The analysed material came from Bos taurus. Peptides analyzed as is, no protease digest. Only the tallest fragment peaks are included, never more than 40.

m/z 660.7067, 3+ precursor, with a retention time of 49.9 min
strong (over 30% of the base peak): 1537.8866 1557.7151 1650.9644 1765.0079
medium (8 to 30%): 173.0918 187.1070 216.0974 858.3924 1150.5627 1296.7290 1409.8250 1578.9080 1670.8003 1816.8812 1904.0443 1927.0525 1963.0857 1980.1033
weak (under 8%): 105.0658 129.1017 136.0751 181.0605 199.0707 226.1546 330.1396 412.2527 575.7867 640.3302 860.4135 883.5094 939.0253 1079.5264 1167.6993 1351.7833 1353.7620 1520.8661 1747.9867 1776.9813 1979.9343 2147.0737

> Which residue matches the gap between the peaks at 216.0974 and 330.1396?
The residue matching the gap of 114.0422 is asparagine (N), residue mass 114.0429.

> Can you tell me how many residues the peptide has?
It contains 17 residues.

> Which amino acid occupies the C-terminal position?
The residue is alanine (A).

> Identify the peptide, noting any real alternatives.
SQNLQLENLRMKLPKPA, 0.99

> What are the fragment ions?
y2 (187.1070), b2-NH3 (199.0707), b2 (216.0974), internal PK (226.1546), b3 (330.1396), y4 (412.2527), y10 (1167.6993), y12 (1409.8250), y13-NH3 (1520.8661), y13 (1537.8866), y14 (1650.9644), y15-NH3 (1747.9867), y15 (1765.0079), b15-NH3 (1776.9813), precursor (1980.1033)

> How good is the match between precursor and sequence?
That is an error of -0.2 ppm, since the calculated m/z is 660.7068.

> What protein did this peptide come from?
Ia antigen-associated invariant chain (CD74, A0A3Q1MEG8), residues 69 to 85; it is shared, with other genes numbering 1.

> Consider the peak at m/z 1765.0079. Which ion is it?
Peak m/z 1765.0079 -> y15: the last 15 residues (NLQLENLRMKLPKPA), charge 1+.

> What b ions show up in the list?
b2 and b3.